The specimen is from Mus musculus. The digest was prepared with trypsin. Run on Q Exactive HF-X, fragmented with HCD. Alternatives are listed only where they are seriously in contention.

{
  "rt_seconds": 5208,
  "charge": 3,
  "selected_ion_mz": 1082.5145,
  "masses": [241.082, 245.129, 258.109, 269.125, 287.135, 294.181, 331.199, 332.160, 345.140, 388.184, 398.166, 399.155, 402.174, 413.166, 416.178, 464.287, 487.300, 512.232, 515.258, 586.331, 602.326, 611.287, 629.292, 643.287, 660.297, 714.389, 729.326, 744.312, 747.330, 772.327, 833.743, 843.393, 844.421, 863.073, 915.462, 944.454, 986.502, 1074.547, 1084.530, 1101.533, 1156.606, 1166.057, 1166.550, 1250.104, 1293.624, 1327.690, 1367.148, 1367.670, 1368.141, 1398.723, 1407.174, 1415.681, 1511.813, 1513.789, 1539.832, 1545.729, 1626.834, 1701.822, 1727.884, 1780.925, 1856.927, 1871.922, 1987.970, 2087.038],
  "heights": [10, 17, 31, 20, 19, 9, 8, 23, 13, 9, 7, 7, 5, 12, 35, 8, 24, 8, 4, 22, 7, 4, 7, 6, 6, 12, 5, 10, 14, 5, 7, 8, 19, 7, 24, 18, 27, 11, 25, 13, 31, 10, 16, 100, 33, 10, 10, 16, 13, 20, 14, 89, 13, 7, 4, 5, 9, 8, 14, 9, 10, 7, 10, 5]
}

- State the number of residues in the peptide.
  Residues: 30.

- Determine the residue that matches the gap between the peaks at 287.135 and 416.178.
  The residue mass of glutamate (E) is 129.043, which matches the gap of 129.043.

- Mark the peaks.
  y3 +PSK (331.20), y4 +R (487.30), y5 +D (602.33), y7 +NQ (844.42), y8 +A (915.46), y9 +A (986.50), y11 +GL (1156.61), y13 +LE (1398.72), y14 +L (1511.81), y15 +D (1626.83), y16 +T (1727.88), y17 +E (1856.93), y18 +M (1987.97), y19 +V (2087.04), y20++ +D (1101.53), y21++ +E (1166.06), y23++ +PA (1250.10), y24++ +S (1293.62), y25++ +F (1367.15), y26++ +P (1415.68), b3 +ASQ (287.14), b4 +E (416.18), b6 +PF (660.30), b7 +S (747.33), y26-NH3++ (1407.17), b3-H2O (269.13), b4-H2O (398.17), b4-NH3 (399.16), b7-H2O (729.33), a4 (388.18), internal PF (245.13), internal QE (258.11), internal PFS (332.16), internal SQE (345.14), internal PAED (413.17), internal PAEDV (512.23), internal PFSPAE (629.29), y21++ isotope (1166.55)

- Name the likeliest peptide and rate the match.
  ASQEPFSPAEDVMETDLLEGLAANQDRPSK (high, 99%)

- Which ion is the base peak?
  The signal at m/z 1250.104 is annotated y23++: the last 23 residues (PAEDVMETDLLEGLAANQDRPSK), charge 2+.

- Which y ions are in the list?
  y3, y4, y5, y7, y8, y9, y11, y13, y14, y15, y16, y17, y18, y19, y20, y21, y23, y24, y25 and y26.

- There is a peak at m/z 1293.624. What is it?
  Ion: y24++. m/z: 1293.624. Corresponds to the last 24 residues (SPAEDVMETDLLEGLAANQDRPSK), charge 2+.